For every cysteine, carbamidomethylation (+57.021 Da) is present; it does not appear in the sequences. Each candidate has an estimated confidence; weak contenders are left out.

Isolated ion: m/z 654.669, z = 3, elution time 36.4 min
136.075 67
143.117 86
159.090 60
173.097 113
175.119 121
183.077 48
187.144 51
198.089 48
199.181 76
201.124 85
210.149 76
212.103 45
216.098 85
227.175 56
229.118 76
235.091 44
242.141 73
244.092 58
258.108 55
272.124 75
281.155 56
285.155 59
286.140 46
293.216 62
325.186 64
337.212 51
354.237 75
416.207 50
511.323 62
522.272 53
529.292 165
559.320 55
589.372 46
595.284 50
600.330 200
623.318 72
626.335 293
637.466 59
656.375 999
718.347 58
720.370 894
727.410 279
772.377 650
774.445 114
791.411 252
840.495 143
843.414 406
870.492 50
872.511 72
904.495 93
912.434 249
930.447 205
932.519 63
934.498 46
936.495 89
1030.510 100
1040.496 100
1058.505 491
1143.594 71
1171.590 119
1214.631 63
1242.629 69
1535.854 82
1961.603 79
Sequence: RCVLAGDASQLAPTIM[Oxidation]SR (confidence 99%)
Chemical formula: C80H140N26O27S2; Explained intensity: 70%; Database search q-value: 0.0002; Neutral mass: 1960.985 Da; Order not shown by the fragments: R1-V3, G6-D7, I15-S17
Labelled peaks: 175.12 y1, 198.09 SQ-H2O internal, 216.10 SQ internal, 244.09 AGD internal, 416.21 b3, 522.27 y4, 529.29 b4, 559.32 y5-CH4SO, 600.33 b5, 623.32 y5, 656.38 y6-CH4SO, 720.37 y6, 727.41 y7-CH4SO, 772.38 b7, 791.41 y7, 840.50 y8-CH4SO, 843.41 b8, 904.50 y8, 912.43 b9-H2O, 930.45 b9, 1030.51 a10, 1040.50 b10-H2O, 1058.51 b10, 1143.59 a11, 1171.59 b11, 1214.63 a12, 1242.63 b12

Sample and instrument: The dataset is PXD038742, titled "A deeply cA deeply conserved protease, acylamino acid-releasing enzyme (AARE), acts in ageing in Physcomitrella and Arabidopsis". The study examines the role of acylamino acid-releasing enzymes (AARE), proteases acting on oxidized proteins, in plant ageing in the moss Physcomitrella and in Arabidopsis. Proteomics here covers immunoprecipitations of Citrine-tagged PpAARE isoforms from Physcomitrella protonema to identify the tagged protein and its interaction partners, including other AARE isoforms. Protonema extracts; anti-GFP (GFP-Trap) immunoprecipitation of Citrine-tagged AARE; SDS-PAGE band excision or on-bead trypsin digestion, C18 StageTips; nanoLC-MS/MS on Orbitrap Q Exactive Plus; Mascot and MaxQuant label-free quantification. Sample details: organism: Physcomitrella patens. Digest: trypsin.